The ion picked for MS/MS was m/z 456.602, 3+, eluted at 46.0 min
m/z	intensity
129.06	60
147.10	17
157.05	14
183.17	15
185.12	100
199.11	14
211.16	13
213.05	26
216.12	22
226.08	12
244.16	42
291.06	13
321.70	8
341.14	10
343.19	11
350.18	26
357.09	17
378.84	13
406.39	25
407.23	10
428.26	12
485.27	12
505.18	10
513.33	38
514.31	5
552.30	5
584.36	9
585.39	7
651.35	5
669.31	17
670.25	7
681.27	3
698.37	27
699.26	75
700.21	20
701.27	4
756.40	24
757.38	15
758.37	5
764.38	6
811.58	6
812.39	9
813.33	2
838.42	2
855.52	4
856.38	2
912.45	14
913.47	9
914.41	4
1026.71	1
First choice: NEVLGVGDVKLPK (prob. 0.99)
Backbone bonds with an ion: 10 of 12
Protein: Testin (tes, Q7ZXE9)
Protein positions: 184-196
Species: Xenopus laevis
Measured neutral mass: 1366.784 Da
Order taken from the database: N1-V3
Fragment matches:
129.06	60	y1-H2O
147.10	17	y1
157.05	14	unknown
183.17	15	unknown
185.12	100	unknown
199.11	14	unknown
211.16	13	unknown
213.05	26	unknown
216.12	22	a2
226.08	12	b2-H2O or y2-H2O
244.16	42	y2
291.06	13	unknown
321.70	8	unknown
341.14	10	y6-H2O^2
343.19	11	b3
350.18	26	y6^2
357.09	17	y3
378.84	13	y7^2
406.39	25	unknown
407.23	10	unknown
428.26	12	y8^2 or a4
485.27	12	y4
505.18	10	unknown
513.33	38	y10^2 or b5
514.31	5	unknown
552.30	5	unknown
584.36	9	y5
585.39	7	unknown
651.35	5	b7-H2O
669.31	17	b7
670.25	7	b7+i
681.27	3	unknown
698.37	27	unknown
699.26	75	y6
700.21	20	y6+i
701.27	4	unknown
756.40	24	y7
757.38	15	y7+i
758.37	5	unknown
764.38	6	unknown
811.58	6	unknown
812.39	9	unknown
813.33	2	unknown
838.42	2	unknown
855.52	4	y8
856.38	2	y8+i
912.45	14	y9
913.47	9	y9+i
914.41	4	unknown
1026.71	1	unknown

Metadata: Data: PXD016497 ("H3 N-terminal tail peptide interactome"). Sample: Xenopus laevis. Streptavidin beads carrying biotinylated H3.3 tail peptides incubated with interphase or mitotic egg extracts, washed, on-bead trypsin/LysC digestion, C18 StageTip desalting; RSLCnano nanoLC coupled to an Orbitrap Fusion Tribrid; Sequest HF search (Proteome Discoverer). Experimental condition: material: egg extract; extract: biotinylated H3.3 N-terminal tail peptide pull-down, streptavidin beads. Enzyme used for proteolysis: trypsin. The technique used to fragment the peptides was HCD. Expect fragment mass errors of up to 0.5 m/z.